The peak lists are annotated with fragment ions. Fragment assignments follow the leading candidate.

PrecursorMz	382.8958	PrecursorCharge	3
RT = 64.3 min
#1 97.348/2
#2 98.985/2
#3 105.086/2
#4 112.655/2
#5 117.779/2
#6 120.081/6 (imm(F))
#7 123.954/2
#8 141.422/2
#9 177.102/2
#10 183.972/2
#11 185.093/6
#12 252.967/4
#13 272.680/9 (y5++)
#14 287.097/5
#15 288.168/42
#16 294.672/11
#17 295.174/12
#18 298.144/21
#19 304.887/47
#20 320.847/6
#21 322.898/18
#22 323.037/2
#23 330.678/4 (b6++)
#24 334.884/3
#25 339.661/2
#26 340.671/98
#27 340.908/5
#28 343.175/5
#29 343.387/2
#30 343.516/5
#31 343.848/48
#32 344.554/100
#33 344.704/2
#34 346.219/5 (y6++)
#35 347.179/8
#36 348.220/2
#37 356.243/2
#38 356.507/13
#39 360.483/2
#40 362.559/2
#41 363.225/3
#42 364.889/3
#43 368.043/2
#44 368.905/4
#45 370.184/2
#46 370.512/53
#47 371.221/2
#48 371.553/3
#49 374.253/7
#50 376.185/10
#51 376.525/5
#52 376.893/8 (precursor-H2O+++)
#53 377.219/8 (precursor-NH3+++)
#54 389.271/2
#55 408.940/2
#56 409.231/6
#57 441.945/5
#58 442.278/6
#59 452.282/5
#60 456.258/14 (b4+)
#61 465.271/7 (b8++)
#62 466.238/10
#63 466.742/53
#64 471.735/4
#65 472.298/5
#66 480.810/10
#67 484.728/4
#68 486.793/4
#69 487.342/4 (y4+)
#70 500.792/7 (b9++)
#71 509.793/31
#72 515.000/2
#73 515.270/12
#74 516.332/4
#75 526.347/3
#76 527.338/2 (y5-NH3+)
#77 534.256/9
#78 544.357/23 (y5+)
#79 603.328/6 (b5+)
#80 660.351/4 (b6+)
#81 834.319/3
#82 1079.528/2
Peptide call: QKQAFGRLAK, more likely than not, 80%; none of these, less likely, 20%
Measured neutral mass: 1145.666 Da

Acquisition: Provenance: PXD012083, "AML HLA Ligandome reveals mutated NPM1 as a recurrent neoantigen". This sample is of Homo sapiens origin. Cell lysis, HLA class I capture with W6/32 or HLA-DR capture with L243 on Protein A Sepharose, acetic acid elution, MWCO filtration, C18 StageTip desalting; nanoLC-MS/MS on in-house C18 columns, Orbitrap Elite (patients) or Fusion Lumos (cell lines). Recorded for this sample: material: peripheral blood mononuclear cells; clinical group: acute myeloid leukemia; extract: HLA-bound peptides (immunoprecipitation). Keep in mind that nobody digested this sample with a protease before measuring it. MS2 fragmentation method: CID.